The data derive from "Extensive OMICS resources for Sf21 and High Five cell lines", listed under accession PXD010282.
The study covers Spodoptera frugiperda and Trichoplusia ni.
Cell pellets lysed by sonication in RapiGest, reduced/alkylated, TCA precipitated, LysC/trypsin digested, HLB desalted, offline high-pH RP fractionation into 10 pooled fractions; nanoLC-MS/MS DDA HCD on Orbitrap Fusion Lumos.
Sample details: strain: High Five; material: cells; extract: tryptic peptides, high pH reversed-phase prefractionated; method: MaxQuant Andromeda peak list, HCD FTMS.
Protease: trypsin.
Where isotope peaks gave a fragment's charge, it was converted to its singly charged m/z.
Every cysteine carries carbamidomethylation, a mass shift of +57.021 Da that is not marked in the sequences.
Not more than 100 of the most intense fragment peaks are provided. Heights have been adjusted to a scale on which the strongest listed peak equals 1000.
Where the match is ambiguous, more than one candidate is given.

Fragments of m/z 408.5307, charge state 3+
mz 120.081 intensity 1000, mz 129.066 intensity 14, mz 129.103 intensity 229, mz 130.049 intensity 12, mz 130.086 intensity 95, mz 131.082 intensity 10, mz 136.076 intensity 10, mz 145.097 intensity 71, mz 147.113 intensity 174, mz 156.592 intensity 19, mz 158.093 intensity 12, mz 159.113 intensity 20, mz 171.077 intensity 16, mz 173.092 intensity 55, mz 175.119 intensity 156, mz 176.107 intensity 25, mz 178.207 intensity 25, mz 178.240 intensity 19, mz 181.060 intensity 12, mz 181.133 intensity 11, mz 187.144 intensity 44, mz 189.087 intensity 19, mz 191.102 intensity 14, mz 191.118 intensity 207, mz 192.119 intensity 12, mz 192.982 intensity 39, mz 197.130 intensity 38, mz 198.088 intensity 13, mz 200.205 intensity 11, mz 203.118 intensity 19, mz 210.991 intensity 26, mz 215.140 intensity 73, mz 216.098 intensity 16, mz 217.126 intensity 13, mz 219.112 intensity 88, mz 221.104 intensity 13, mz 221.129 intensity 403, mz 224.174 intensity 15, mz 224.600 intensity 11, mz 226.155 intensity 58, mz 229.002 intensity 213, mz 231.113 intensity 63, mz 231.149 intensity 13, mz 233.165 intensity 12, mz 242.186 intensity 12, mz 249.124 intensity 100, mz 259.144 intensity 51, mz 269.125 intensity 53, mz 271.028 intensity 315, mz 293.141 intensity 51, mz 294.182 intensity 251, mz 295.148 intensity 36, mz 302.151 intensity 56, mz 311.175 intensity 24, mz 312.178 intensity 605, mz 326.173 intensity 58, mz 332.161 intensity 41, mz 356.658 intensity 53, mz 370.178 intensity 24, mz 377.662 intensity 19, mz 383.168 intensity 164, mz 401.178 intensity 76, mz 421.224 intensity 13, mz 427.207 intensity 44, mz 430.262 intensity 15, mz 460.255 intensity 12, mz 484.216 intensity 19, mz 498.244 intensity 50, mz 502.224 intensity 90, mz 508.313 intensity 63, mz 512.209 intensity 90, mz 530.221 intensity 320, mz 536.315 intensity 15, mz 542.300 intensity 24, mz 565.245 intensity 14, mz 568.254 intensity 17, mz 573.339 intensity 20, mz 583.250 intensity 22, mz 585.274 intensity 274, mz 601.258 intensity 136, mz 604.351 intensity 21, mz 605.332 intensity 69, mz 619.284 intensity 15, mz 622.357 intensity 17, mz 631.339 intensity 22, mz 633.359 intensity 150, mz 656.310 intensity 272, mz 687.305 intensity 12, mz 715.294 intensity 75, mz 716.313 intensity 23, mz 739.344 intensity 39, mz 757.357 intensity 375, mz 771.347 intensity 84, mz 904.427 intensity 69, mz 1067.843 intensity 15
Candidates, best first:
- FATFTASADHR	99%
Elemental formula: C54H78N16O17 | Matched intensity: 52% | Bond coverage: 9 of 10 | Protein: dihydrolipoyllysine-residue acetyltransferase (LOC113507738, A0A7E5X265) | Residues: 480-490
Fragment annotation: 120.081 = imm. F; 145.097 = int(AT-CO); 156.592 = y(2)++; 158.093 = y(1)-NH3; 173.092 = int(AT); 175.119 = y(1); 191.118 = a(2); 192.119 = a(2) M+1; 219.112 = b(2); 221.129 = int(TF-CO); 231.113 = int(TF-H2O); 249.124 = int(TF); 293.141 = y(5)++; 295.148 = y(2)-NH3; 302.151 = b(3)-H2O; 312.178 = y(2); 370.178 = y(7)-H2O++; 427.207 = y(3); 498.244 = y(4); 568.254 = y(5)-NH3; 585.274 = y(5); 656.310 = y(6); 739.344 = y(7)-H2O; 757.357 = y(7); 904.427 = y(8)